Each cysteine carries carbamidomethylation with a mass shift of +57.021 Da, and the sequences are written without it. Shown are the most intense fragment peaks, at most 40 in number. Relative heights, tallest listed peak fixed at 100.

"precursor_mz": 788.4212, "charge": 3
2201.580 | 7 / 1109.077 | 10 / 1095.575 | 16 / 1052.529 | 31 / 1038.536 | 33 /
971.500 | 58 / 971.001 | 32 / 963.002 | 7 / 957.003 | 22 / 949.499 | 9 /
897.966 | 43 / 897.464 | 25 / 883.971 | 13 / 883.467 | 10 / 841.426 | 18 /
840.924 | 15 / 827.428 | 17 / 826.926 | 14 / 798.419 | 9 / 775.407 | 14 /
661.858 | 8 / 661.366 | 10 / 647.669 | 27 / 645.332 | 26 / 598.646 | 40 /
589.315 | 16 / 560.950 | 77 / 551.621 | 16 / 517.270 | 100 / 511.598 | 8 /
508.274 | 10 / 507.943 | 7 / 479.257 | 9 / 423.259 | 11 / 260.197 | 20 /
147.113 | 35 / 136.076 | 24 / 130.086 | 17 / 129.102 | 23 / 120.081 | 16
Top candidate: LQRERPAYAVHNNMLFYIK
Confidence: 90%
Modifications: none | Formula: C108H167N31O27S | Precursor mass error: +2.1 ppm | Explained intensity: 45% | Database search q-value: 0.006 | Protein match: Coatomer subunit alpha (LOC113495443, A0A7E5VNQ1) | Residues: 326-344 | Species: Trichoplusia ni | Precursor neutral mass: 2362.242 Da | Order not shown by the fragments: L1-H11
Peak labels:
- 120.081: immonium F
- 129.102: y1-18
- 130.086: y1-17
- 136.076: immonium Y
- 147.113: y1
- 260.197: y2
- 423.259: y3
- 661.366: b11(2+)
- 775.407: b13(2+)
- 840.924: b14(2+)
- 841.426: b14(2+)+i
- 897.464: b15(2+)
- 897.966: b15(2+)+i
- 971.001: b16(2+)
- 971.500: b16(2+)+i
- 1052.529: b17(2+)
- 1109.077: b18(2+)

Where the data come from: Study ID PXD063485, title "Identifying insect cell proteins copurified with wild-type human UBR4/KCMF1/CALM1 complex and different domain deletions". The sample comes from Trichoplusia ni. Experimental condition: strain: High Five cells; material: purified recombinant human UBR4/KCMF1/CALM1 complex with copurified insect proteins; extract: HisTrap affinity and size-exclusion purification. enzyme=trypsin. Data were collected with HCD fragmentation on Orbitrap Exploris 480.